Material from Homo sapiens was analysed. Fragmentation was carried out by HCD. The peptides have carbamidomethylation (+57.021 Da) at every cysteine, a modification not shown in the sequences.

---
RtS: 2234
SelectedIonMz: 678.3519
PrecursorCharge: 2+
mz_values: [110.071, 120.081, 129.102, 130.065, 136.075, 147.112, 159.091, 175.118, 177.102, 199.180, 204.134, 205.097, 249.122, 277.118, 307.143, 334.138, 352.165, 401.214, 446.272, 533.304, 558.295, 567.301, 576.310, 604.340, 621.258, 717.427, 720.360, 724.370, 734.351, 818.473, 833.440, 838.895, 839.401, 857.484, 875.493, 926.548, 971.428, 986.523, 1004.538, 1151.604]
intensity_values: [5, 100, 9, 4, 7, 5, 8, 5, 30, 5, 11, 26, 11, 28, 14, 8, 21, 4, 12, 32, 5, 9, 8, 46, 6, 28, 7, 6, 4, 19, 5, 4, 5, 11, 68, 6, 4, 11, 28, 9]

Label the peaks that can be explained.
120.081 [immonium F] | 177.102 [a2] | 205.097 [b2] | 249.122 [internal FE-CO] | 277.118 [internal FE] | 334.138 [internal FEG] | 352.165 [b3] | 446.272 [y5] | 533.304 [y6] | 567.301 [y12-H2O^2+] | 576.310 [y12^2+] | 604.340 [y7] | 717.427 [y8] | 734.351 [b7-H2O] | 818.473 [y9] | 857.484 [y10-H2O] | 875.493 [y10] | 986.523 [y11-H2O] | 1004.538 [y11] | 1151.604 [y12]

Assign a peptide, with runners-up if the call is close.
GFFEGTIASKGKGG
Posterior probability: 0.99

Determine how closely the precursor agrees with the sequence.
The m/z calculates to 678.3513, so the error is +0.8 ppm.

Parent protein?
Coatomer subunit alpha (COPA, P53621), residues 816 to 829.